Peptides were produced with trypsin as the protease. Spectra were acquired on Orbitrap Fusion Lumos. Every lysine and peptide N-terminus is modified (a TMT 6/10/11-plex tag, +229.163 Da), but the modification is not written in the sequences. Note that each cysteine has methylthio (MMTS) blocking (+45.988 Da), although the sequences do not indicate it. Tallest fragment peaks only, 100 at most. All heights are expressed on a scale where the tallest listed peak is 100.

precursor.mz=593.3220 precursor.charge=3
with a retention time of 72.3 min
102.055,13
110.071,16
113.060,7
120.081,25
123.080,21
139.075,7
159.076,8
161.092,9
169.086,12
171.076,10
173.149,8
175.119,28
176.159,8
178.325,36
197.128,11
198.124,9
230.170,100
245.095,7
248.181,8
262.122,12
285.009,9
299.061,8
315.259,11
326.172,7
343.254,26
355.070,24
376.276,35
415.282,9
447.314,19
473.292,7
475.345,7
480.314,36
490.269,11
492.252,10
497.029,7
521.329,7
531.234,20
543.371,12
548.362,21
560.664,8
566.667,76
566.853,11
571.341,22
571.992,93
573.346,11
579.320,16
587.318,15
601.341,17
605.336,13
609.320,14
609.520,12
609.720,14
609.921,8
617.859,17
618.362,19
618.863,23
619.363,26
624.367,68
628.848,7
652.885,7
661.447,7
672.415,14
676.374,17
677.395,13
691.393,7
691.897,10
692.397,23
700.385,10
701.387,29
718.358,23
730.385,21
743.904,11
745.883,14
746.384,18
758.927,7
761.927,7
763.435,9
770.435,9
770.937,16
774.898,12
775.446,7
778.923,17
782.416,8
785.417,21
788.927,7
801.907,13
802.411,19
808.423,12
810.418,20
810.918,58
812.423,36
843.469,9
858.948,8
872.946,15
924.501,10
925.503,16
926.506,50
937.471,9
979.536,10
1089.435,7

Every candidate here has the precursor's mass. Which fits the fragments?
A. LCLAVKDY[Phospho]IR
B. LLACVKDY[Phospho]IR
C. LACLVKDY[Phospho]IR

Option A. The b and y ions that match come to 12 for A, 10 for B and 10 for C.

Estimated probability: 99%
Explained peaks: y1+ at 175.119, y3+ at 531.234, y7++ at 587.318, y9++ at 718.358, b1+ at 343.254, b2+ at 492.252, b3+ at 605.336, b4+ at 676.374, b5+ at 775.446, b6++ at 566.853, b7++ at 624.367, b8++ at 745.883, a1+ at 315.259, parent-H3PO4+++ at 560.664, tag ion at 230.170, b8++ isotope at 746.384